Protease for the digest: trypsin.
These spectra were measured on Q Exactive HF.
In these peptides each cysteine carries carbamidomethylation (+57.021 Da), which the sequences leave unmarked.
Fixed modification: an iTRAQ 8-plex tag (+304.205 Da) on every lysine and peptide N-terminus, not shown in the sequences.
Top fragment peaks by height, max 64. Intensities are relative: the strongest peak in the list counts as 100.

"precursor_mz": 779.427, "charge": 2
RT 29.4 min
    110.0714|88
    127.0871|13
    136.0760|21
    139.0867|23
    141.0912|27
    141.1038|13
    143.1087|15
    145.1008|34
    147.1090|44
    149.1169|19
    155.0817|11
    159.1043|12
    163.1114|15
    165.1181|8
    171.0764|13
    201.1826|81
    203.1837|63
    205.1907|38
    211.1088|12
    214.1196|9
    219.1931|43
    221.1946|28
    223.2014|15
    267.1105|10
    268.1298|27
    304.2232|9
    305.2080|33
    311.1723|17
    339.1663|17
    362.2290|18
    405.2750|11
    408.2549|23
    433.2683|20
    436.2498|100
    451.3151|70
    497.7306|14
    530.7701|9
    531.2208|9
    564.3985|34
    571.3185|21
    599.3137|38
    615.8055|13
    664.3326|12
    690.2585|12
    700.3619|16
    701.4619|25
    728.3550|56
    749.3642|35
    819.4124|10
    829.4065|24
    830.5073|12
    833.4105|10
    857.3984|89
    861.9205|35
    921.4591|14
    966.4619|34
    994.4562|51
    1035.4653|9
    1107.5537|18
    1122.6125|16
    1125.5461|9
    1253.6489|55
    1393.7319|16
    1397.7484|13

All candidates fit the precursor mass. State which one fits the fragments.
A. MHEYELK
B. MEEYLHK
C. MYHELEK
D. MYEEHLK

Candidate D.

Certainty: 99%
Peak identities: 110.0714 [imm. H], 136.0760 [imm. Y], 408.2549 [a1], 436.2498 [b1], 451.3151 [y1], 497.7306 [b5²⁺], 564.3985 [y2], 571.3185 [a2], 599.3137 [b2], 700.3619 [a3], 701.4619 [y3], 728.3550 [b3], 829.4065 [a4], 830.5073 [y4], 857.3984 [b4], 966.4619 [a5], 994.4562 [b5], 1107.5537 [b6], 1122.6125 [y6]